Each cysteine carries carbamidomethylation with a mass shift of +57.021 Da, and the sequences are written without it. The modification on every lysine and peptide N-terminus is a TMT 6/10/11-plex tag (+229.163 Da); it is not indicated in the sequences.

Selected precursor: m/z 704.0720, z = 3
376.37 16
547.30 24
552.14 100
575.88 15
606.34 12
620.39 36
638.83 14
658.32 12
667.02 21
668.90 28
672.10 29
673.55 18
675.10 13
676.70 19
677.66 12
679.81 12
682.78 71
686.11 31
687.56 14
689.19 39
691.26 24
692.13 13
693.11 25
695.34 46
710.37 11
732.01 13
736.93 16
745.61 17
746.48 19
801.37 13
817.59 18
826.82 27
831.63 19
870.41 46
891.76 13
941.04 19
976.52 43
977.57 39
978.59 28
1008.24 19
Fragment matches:
ion	m/z
y1+	376.37
y3+	620.39
y4+	691.26
y7+	1008.24
y11++	826.82
y12++	891.76
b6++	552.14
b8++	667.02
b9++	710.37
b10-H2O++	736.93
y4+ iso1	692.13
Assignment: VEATKN(+0.98)ETSAPFK [strong, 95%]
Molecular formula: C86[13C]12H159N18[15N]3O29; Calculated mass: 2109.1926 Da; Error: +0.7 ppm; Protein: Bifunctional glutamate/proline--tRNA ligase (EPRS1, P07814); Location: 721-733

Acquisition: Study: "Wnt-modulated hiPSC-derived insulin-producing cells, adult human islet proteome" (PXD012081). The sample was prepared from Homo sapiens. Experimental condition: run type: fraction series; material: hiPSC-derived pancreatic endocrine cells and adult pancreatic islets (mixed in TMT pool); extract: basic pH reversed-phase peptide fraction. Enzyme used for proteolysis: trypsin. Instrument: Orbitrap Fusion, CID. Fragment tolerance: 0.5 m/z.